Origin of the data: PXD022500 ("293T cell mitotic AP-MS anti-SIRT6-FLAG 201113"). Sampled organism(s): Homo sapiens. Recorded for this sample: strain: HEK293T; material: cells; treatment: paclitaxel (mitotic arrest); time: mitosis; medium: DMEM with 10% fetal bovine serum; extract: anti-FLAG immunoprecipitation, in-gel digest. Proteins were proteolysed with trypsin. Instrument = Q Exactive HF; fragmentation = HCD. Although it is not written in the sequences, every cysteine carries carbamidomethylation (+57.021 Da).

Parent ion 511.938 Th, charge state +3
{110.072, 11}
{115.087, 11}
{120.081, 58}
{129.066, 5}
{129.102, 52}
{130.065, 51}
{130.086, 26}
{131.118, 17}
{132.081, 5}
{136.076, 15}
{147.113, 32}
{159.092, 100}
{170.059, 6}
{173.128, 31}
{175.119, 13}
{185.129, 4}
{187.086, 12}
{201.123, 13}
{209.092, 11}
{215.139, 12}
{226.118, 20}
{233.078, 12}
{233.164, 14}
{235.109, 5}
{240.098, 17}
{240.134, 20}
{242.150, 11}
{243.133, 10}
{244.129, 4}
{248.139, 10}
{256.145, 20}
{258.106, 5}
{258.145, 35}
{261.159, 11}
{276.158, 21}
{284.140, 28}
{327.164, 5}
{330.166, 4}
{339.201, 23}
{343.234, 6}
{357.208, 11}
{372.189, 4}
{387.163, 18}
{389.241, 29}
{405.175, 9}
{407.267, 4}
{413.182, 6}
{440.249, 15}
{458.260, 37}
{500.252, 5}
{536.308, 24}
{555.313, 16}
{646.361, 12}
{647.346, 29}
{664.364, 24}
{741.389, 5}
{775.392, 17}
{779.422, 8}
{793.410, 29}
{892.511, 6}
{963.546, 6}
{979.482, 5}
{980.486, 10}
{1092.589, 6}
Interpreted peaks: 147.113 [y(1) +K], 276.158 [y(2) +E], 389.241 [y(3) +L], 536.308 [y(4) +F], 664.364 [y(5) +Q], 793.410 [y(6) +E], 979.482 [y(7) +W], 244.129 [b(2) +DK], 357.208 [b(3) +L], 458.260 [b(4) +T], 555.313 [b(5) +P], 741.389 [b(6) +W], 129.102 [y(1)-H2O], 130.086 [y(1)-NH3], 258.145 [y(2)-H2O], 646.361 [y(5)-H2O], 647.346 [y(5)-NH3], 775.392 [y(6)-H2O], 226.118 [b(2)-H2O], 339.201 [b(3)-H2O], 440.249 [b(4)-H2O], 980.486 [b(8)-H2O], 215.139 [int(LT)], 233.164 [int(FL-CO)], 243.133 [int(LE)], 256.145 [int(PW-CO)], 261.159 [int(FL)], 284.140 [int(PW)], 343.234 [int(KLT)], 387.163 [int(EQF-H2O)], 405.175 [int(EQF)], 413.182 [int(PWE)], 120.081 [imm. F], 159.092 [imm. W]
Possible peptides:
* DKLTPWEQFLEK: 0.99
Modified residues: none
Molecular formula: C72H108N16O21
Cleavages seen: 10 of 11
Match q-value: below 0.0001
Protein's organism: Homo sapiens
Precursor neutral mass: 1532.792 Da
Order taken from the database: D1-K2